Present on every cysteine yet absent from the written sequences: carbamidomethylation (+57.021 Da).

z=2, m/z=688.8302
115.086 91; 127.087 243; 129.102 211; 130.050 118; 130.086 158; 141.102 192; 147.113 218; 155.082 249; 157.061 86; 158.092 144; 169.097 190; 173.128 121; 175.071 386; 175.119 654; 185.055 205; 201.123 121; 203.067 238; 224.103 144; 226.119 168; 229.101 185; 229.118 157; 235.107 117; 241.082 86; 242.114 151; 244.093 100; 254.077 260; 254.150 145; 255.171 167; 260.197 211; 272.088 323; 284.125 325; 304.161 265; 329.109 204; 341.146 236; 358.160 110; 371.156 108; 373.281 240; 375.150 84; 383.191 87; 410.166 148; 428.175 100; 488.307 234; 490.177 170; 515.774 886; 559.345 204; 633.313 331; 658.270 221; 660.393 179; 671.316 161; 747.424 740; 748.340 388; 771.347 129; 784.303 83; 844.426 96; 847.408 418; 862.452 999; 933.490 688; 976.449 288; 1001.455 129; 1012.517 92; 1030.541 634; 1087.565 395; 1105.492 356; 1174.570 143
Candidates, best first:
#1 DSSGPAN[Deamidated]STADLLK (0.99)
PTMs: deamidation on N7 | Molecular formula: C56H93N15O25 | Share of listed intensity explained: 62% | Protein: Tensin-1 (TNS1, Q9HBL0) | Residues: 1685-1698 | Protein's organism: Homo sapiens | Precursor neutral mass: 1375.646 Da | Order not fixed by the main ion series: D1-S2
Matched peaks:
127.087	internal GP-CO
129.102	y1-H2O
130.086	y1-NH3
141.102	internal PA-CO
147.113	y1
155.082	internal GP
169.097	internal PA
175.071	a2
185.055	b2-H2O
201.123	internal DL-CO
203.067	b2
224.103	internal SGP-H2O
226.119	internal GPA
229.118	internal DL
242.114	internal SGP
260.197	y2
272.088	b3-H2O
284.125	internal PAN[Deamidated]
329.109	b4-H2O
341.146	internal GPAN[Deamidated]
371.156	internal PAN[Deamidated]S
373.281	y3
375.150	internal AN[Deamidated]ST
488.307	y4
515.774	y10^2+
559.345	y5
660.393	y6
747.424	y7
862.452	y8
933.490	y9
1030.541	y10
1087.565	y11

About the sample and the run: This one is from Homo sapiens. Experimental condition: clinical group: histologically normal; time: adult; material: prostate; extract: basic reversed-phase peptide fractionation; method: basic reversed-phase fractionation, LTQ Orbitrap Elite; fraction: 21. The peptides come from proteins digested with trypsin. Fragmentation was done with HCD.